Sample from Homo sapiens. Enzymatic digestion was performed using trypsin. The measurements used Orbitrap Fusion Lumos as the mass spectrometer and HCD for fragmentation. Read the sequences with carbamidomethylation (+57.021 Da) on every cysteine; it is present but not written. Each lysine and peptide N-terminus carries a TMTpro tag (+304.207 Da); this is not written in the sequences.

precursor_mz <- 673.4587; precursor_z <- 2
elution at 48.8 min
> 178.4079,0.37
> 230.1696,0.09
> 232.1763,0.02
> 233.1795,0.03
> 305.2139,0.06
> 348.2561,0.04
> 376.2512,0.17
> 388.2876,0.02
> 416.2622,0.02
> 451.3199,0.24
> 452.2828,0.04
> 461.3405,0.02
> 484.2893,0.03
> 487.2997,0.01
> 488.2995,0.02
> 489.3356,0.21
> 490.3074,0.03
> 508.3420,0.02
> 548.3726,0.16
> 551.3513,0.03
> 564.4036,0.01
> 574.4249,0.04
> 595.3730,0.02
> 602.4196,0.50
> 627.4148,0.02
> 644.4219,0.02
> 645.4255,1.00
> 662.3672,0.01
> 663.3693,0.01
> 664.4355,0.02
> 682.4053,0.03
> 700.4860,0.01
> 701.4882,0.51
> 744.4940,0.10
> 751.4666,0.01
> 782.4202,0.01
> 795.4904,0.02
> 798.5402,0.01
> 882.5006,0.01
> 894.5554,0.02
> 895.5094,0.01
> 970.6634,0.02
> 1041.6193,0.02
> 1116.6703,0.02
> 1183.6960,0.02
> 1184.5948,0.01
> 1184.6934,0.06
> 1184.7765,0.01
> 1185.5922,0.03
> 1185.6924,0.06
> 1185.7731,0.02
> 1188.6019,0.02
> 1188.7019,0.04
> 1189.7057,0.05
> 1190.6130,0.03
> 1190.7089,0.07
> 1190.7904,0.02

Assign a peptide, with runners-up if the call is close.
ALLVPPK, secure, 99%

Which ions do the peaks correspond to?
m/z 645.4255: y3
m/z 701.4882: b4
m/z 602.4196: b3
m/z 451.3199: y1
m/z 489.3356: b2
m/z 376.2512: b1
m/z 548.3726: y2
m/z 744.4940: y4
m/z 305.2139: cleaved tag
m/z 574.4249: a3
m/z 348.2561: a1
m/z 627.4148: y3-H2O
m/z 461.3405: a2
m/z 970.6634: y6
m/z 798.5402: b5

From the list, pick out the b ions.
b1, b2, b3, b4 and b5.

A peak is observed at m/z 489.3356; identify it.
That's b2 at m/z 489.3356, in other words the first 2 residues (AL), charge 1+.

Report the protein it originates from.
SH3 and PX domain-containing protein 2B (SH3PXD2B, A1X283), residues 797 to 803.

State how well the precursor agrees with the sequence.
Computed m/z 673.4568, giving +2.9 ppm error.